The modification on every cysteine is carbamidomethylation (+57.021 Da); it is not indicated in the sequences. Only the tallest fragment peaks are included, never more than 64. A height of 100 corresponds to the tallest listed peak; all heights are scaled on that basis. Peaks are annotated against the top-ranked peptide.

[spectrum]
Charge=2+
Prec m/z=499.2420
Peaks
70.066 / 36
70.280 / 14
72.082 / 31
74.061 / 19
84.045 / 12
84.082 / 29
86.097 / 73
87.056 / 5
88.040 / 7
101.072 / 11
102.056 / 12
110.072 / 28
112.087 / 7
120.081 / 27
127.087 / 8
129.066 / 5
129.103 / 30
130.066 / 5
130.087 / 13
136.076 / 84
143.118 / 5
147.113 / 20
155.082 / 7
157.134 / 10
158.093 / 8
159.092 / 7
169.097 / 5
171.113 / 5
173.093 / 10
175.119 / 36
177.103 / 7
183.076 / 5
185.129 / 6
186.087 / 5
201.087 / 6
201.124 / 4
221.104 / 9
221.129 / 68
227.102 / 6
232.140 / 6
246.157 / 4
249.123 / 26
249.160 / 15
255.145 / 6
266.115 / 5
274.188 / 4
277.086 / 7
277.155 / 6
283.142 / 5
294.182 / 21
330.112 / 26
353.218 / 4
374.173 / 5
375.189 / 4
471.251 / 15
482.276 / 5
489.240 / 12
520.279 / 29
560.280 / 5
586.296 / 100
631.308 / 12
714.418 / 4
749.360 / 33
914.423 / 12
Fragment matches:
mz,ion
175.119,y1 +R
489.240,y4 +GQE
586.296,y5 +P
749.360,y6 +Y
249.123,b2 +TF
158.093,y1-NH3
74.061,a1
221.129,a2
127.087,int. PG-CO
155.082,int. PG
186.087,int. GQ
283.142,int. PGQ
70.066,imm P
84.045,imm E-H2O
101.072,imm Q
102.056,imm E
112.087,imm R-NH3
120.081,imm F
136.076,imm Y
Sequence: TFYPGQER
Confidence in the match: fairly confident
Modified residues: none; Error: +3.0 ppm; Matched intensity: 49%; Bonds covered: 4 of 7; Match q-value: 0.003; From protein: Uridine phosphorylase (udp, A0A0P8J701); Species: Enterobacter cloacae; Peptide ends: one end was not made by the enzyme; Order taken from the database: T1-F2, G5-E7

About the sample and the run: In terms of species, the sample is from Enterobacter cloacae. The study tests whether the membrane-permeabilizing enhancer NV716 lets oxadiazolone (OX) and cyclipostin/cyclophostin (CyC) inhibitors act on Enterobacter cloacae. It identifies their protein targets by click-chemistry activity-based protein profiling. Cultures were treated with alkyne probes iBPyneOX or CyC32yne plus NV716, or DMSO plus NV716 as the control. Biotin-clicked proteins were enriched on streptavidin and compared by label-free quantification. Experimental condition: strain: ATCC 23355; material: cell lysate; extract: streptavidin enrichment of click-labelled proteins. Enzymatic digestion was performed using trypsin. Instrument = Q Exactive Plus. The peak lists were processed by MaxQuant, which moves fragments of known charge to their 1+ m/z.